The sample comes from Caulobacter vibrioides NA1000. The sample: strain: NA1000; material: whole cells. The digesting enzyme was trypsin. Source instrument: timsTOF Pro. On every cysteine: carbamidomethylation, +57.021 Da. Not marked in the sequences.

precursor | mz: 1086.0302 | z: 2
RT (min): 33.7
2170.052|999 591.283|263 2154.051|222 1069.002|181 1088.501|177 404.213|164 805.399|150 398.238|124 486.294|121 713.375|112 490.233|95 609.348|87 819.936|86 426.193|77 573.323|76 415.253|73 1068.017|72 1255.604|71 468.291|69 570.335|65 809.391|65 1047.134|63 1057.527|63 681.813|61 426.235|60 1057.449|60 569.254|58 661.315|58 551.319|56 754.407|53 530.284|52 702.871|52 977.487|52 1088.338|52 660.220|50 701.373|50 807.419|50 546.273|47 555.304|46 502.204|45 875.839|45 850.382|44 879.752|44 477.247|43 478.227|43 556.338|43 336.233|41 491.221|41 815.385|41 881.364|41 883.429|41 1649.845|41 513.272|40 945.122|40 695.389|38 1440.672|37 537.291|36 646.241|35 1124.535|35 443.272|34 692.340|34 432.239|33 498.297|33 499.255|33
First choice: LTLSASASGQSAYELTTSNNR
Confidence in the match: very likely, 90%
Formula: C89H147N27O36
Intensity explained: 19%
Neutral mass: 2170.046 Da
Order not fixed by the main ion series: L1-S4, A7-S8, G9-Q10, S11-L15, S18-R21
Matched peaks: b4 at 415.253; b5 at 486.294; y4 at 490.233; b6-H2O at 555.304; b6 at 573.323; y5 at 591.283; y6 at 692.340; b8-H2O at 713.375; b12-NH3 at 1057.527; y11 at 1255.604; y13 at 1440.672